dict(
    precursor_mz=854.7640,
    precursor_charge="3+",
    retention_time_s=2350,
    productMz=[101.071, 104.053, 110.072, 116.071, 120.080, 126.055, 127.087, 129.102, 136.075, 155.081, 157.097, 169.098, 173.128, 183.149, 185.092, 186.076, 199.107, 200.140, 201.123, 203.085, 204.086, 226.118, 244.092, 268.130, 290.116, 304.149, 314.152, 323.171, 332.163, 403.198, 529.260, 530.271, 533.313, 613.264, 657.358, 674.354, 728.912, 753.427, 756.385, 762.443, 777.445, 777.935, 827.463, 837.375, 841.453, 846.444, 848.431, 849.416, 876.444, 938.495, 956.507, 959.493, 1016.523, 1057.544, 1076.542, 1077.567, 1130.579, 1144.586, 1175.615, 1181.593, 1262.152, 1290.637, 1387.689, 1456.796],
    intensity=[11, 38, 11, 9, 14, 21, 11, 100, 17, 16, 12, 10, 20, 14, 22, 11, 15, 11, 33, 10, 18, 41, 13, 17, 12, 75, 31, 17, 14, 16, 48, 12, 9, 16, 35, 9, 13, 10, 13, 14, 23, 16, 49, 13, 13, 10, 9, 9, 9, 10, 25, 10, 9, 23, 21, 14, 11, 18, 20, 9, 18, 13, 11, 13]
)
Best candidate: LSMAMDSLKVVDQSTEGLKPQPST [very high, 99%]
PTMs: none
Formula: C108H184N28O39S2
Theoretical neutral mass: 2561.2717 Da
Precursor error: -0.6 ppm
Intensity explained: 55%
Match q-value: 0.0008
Protein: Uncharacterized protein LOC113470588 (LOC113470588, A0A3Q0J8Z6)
Protein positions: 53-76
Neutral mass: 2561.270 Da
Stretches of unproven order: L1-S2, M5-V10, G17-L18, P20-Q21, P22-T24
Peak labels:
ion	m/z
y3	304.149
y8	827.463
y5	529.260
PQ internal	226.118
M immonium	104.053
y6	657.358
b2	201.123
b3-H2O	314.152
y9	956.507
y10	1057.544
PS internal	185.092
b10	1076.542
b11	1175.615
a2	173.128
y11	1144.586
PQP internal	323.171
b4	403.198
b3	332.163
b12	1290.637
DQ internal	244.092
SMA internal	290.116
b10-NH3 2+	530.271
PS-CO internal	157.097
y13	1387.689
Q immonium	101.071
y7-NH3	753.427
MA internal	203.085
y9-H2O	938.495
y22 2+	1181.593

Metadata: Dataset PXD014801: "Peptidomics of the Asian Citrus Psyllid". The analysed material came from Diaphorina citri. Was there a digestion step? No, the peptides were measured without protease treatment. The mass spectrometer used for acquisition was Orbitrap Fusion Lumos.